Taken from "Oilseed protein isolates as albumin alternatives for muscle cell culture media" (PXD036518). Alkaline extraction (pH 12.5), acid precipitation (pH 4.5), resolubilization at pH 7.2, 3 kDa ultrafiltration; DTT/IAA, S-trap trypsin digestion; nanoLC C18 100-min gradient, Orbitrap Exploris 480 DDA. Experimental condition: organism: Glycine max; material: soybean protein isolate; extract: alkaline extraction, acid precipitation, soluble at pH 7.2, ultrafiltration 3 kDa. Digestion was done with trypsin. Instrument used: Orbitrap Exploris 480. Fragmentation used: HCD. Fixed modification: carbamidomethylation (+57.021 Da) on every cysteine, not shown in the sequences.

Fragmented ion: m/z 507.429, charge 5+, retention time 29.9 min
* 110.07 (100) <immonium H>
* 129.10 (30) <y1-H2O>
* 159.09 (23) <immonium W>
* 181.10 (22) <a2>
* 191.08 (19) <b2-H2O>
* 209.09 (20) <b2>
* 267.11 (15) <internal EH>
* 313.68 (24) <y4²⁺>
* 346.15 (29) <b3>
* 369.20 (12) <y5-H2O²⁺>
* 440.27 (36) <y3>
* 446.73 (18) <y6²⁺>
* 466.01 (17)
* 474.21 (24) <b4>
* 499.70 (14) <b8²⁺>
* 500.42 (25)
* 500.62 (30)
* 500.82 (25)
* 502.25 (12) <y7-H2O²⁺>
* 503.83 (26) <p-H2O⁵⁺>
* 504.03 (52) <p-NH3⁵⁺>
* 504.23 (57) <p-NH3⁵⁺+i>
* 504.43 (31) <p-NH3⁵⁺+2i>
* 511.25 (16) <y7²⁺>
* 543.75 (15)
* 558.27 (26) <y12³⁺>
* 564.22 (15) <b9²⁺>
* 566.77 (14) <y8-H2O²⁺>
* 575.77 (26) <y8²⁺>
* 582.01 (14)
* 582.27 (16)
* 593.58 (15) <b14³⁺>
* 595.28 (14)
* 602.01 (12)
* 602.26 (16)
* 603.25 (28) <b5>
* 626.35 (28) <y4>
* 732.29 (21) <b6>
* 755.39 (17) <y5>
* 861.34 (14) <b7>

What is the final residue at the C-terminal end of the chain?
K, that is, lysine.

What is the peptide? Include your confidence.
(pyro)-QPHQEEEHEQKEEHEWHRK [confident, 99%]

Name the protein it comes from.
Beta-conglycinin alpha' subunit (CG-1, P11827, Glycine max), residues 110 to 128; the same sequence is also encoded elsewhere (other genes: 2).